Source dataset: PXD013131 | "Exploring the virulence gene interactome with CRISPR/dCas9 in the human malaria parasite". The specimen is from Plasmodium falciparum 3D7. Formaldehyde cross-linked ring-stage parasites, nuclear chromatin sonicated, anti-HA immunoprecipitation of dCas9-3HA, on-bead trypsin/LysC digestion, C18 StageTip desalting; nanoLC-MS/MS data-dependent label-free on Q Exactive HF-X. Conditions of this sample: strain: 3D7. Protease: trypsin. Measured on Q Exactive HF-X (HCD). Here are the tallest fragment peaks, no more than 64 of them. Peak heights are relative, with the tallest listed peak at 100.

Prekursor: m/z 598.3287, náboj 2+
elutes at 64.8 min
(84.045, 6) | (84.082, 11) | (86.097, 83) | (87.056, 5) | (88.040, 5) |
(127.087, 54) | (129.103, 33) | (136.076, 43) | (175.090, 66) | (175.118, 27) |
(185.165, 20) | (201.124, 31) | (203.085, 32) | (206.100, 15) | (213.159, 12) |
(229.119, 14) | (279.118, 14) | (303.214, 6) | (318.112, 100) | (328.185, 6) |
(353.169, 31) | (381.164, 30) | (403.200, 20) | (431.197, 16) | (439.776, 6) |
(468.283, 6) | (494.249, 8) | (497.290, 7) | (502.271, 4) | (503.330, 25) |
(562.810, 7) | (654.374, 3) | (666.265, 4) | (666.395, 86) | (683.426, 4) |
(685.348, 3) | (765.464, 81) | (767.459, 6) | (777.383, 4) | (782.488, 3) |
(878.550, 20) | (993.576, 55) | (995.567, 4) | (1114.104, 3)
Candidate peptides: {"AMDIVYSLKR": "secure"}
Modified residues: none
Chemical formula: C53H90N14O15S
Precursor mass error: -0.2 ppm
Backbone bonds with an ion: 8 of 9
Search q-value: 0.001
Protein's organism: Plasmodium falciparum
Interpreted peaks: 84.082 (K-NH3 immonium), 86.097 (L/I immonium), 88.040 (D immonium), 136.076 (Y immonium), 175.090 (a2), 175.118 (y1), 185.165 (int IV-CO), 201.124 (int SL), 203.085 (b2), 213.159 (int IV), 229.119 (int DI), 303.214 (y2), 318.112 (b3), 328.185 (int DIV), 403.200 (a4), 431.197 (b4), 439.776 (y7++), 497.290 (y8++), 502.271 (b9-H2O++), 503.330 (y4), 562.810 (y9++), 666.395 (y5), 765.464 (y6), 878.550 (y7), 993.576 (y8)